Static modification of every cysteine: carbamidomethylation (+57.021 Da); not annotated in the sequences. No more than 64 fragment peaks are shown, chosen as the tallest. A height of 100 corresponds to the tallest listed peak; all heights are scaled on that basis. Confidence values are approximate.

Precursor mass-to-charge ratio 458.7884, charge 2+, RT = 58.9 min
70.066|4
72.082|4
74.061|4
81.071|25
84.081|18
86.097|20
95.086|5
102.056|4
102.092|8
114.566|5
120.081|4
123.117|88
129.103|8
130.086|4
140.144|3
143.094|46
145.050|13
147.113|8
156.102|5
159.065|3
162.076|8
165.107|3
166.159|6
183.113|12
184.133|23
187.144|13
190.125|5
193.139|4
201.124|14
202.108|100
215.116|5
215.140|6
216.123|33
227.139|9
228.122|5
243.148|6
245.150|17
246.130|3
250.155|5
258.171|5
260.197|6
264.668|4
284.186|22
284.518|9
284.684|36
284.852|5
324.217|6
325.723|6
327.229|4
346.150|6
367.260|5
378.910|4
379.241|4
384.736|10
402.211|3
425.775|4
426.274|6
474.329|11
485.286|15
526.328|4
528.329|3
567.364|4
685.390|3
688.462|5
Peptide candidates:
1) EVTITLLK (high, 90%)
Elemental formula: C42H77N9O13; Calculated monoisotopic mass: 915.5641 Da; Mass error: -2.0 ppm; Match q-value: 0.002; Protein match: CS domain-containing protein (Esi_0000_0477, D8LBI6); Position in protein: 151-158; Neutral mass: 915.562 Da
Assignments: 147.11 y_1+ | 260.20 y_2+ | 474.33 y_4+ | 688.46 y_6+ | 129.10 y_1-H2O+ | 130.09 y_1-NH3+ | 102.06 a_1+ | 201.12 a_2+ | 72.08 V immonium | 74.06 T immonium | 84.08 K-NH3 immonium | 86.10 L/I immonium

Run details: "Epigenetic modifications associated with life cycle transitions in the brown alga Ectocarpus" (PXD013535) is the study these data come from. The biological source of the sample is Ectocarpus siliculosus. The sample: strain: Ec32; material: histones from isolated nuclei; extract: acid-extracted histones, SDS-PAGE gel band, protease digest. The proteins underwent trypsin digestion. Fragment spectra were generated by HCD and measured on Q Exactive HF-X.